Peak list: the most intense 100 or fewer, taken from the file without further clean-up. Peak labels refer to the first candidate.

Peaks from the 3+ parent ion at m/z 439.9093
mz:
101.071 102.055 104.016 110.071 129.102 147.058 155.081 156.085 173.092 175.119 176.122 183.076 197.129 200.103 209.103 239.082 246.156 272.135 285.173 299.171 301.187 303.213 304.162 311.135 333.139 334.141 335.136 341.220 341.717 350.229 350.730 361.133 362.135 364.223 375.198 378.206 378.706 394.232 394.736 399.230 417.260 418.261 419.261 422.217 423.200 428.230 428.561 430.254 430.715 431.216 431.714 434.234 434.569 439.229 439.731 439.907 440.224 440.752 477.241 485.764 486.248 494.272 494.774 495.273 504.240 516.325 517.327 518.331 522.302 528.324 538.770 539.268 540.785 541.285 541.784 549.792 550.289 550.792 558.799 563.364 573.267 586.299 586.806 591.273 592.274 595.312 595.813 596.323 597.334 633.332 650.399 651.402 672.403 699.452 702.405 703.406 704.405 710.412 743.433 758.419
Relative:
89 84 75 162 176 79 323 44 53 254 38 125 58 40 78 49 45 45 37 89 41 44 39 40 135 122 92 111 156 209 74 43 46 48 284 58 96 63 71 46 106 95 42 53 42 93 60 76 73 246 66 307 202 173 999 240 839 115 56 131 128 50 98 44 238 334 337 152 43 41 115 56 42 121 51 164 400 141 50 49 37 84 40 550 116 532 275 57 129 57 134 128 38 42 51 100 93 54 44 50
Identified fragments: 175.119 y1; 304.162 y2; 375.198 y3; 504.240 y4; 591.273 y5; 538.770 y9(2+); 595.312 y10(2+); 364.223 b6(2+); 573.267 y5-18; 597.334 b5-17; 299.171 b5-17(2+); 399.230 b7-17(2+); 434.234 precursor-17(3+); 439.907 precursor(3+); 102.055 imm. E; 176.122 y1 iso1; 434.569 precursor-17(3+) iso1; 539.268 y9(2+) iso1; 592.274 y5 iso1; 595.813 y10(2+) iso1
Candidates, best first:
- KIRESLSEAER 0.99
PTMs: none
Precursor error: +0.9 ppm
Explained intensity: 28%
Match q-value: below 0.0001
From protein: Uncharacterized protein (Amuc_1426, B2UKX5)
Residues: 105-115
Taxon: Akkermansia muciniphila
Neutral mass: 1316.706 Da
Order not shown by the fragments: R3-L6

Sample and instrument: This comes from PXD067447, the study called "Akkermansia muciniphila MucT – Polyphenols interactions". The sample comes from Akkermansia muciniphila ATCC BAA-835. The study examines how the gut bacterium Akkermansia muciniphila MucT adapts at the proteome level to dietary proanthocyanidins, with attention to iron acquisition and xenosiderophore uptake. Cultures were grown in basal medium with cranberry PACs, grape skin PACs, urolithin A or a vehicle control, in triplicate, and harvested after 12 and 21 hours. Sample details: strain: MucT (ATCC BAA-835); material: cells; medium: basal medium; treatment: vehicle control; time: 12 h. The digestion used trypsin. Tandem mass spectra were obtained on Orbitrap Exploris 480 by means of HCD fragmentation.